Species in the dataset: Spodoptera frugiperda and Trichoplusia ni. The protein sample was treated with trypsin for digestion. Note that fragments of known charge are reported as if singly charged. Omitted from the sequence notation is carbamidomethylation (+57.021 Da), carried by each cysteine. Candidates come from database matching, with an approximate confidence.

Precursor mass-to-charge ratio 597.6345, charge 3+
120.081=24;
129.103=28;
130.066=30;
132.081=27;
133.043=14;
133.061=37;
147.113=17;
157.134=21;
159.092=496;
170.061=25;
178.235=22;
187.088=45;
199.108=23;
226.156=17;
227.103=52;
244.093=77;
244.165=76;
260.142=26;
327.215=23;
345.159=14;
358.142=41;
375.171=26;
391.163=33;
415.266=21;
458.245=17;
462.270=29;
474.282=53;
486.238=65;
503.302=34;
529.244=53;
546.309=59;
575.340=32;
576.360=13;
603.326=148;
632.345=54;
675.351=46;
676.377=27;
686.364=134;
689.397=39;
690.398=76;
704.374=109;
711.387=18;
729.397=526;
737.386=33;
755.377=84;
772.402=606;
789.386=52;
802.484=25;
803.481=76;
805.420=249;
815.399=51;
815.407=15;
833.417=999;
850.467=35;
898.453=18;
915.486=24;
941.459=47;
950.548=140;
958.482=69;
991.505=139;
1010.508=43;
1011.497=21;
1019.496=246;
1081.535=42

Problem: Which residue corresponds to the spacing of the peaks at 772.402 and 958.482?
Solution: Observed difference: 186.080. Matching residue: tryptophan (W). Residue mass: 186.079.

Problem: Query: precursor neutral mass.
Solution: 1789.882 Da = 3 × (m/z − 1.00728).

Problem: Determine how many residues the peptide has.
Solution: The peptide has 14 residues.

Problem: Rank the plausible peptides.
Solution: RVAFETEWPEMK(carb)PK [fairly high, 90%]

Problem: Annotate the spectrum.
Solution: 147.113 y1 +K | 244.165 y2 +P | 415.266 y3 +K(carb) | 546.309 y4 +M | 675.351 y5 +E | 772.402 y6 +P | 958.482 y7 +W | 327.215 b3 +RVA | 474.282 b4 +F | 603.326 b5 +E | 704.374 b6 +T | 833.417 b7 +E | 1019.496 b8 +W | 129.103 y1-H2O | 226.156 y2-H2O | 755.377 y6-NH3 | 941.459 y7-NH3 | 120.081 b2-NH3²⁺ | 686.364 b6-H2O | 815.407 b7-H2O | 676.377 a6 | 805.420 a7 | 991.505 a8 | 199.108 int PE-CO | 227.103 int PE | 358.142 int PEM | 529.244 int PEMK(carb) | 159.092 immonium W

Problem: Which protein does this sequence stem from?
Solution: glutathione transferase (LOC113497263, A0A7E5VWQ0, Trichoplusia ni), residues 33 to 46.

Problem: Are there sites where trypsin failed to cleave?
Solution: Uncut after R1; total 1.